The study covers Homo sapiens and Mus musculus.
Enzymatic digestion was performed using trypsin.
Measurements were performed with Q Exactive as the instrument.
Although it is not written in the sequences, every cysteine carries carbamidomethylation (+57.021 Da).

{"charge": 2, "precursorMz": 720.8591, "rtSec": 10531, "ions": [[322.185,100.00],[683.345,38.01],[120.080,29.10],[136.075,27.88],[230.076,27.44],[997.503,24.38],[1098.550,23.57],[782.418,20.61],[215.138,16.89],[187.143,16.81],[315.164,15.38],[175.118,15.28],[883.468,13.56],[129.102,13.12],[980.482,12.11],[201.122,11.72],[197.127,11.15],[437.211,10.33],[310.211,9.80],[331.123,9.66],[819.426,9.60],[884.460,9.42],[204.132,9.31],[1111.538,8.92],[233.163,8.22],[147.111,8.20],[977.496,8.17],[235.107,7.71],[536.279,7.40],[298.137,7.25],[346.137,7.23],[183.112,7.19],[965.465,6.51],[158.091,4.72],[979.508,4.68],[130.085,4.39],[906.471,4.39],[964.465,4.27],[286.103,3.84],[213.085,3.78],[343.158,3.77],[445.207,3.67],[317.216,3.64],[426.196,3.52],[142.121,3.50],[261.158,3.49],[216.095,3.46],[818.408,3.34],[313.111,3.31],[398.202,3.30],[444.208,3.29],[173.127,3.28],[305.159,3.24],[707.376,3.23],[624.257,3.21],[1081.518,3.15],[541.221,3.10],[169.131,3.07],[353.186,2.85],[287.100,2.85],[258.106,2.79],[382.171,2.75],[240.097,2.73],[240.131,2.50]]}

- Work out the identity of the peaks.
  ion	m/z
y1	175.118
y2	322.185
y3	437.211
y4	536.279
y5	683.345
y6	782.418
y7	883.468
y8	997.503
y9	1098.550
b3	230.076
b4	343.158
b5	444.208
y1-NH3	158.091
y2-NH3	305.159
y8-NH3	980.482
y9-NH3	1081.518
b5-H2O	426.196
b6-NH3	541.221
a4	315.164
int. TV-CO	173.127
int. TV-H2O	183.112
int. LT-CO	187.143
int. LT-H2O	197.127
int. TV	201.122
int. LT	215.138
int. TN	216.095
imm. F	120.080

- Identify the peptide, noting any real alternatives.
  GGDLTNTVFVDFR (prob. 99%)

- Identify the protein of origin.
  Sodium/calcium exchanger 1 (SLC8A1, P32418, Homo sapiens), residues 433 to 445.

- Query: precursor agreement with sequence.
  The m/z calculates to 720.8595, so the error is -0.6 ppm.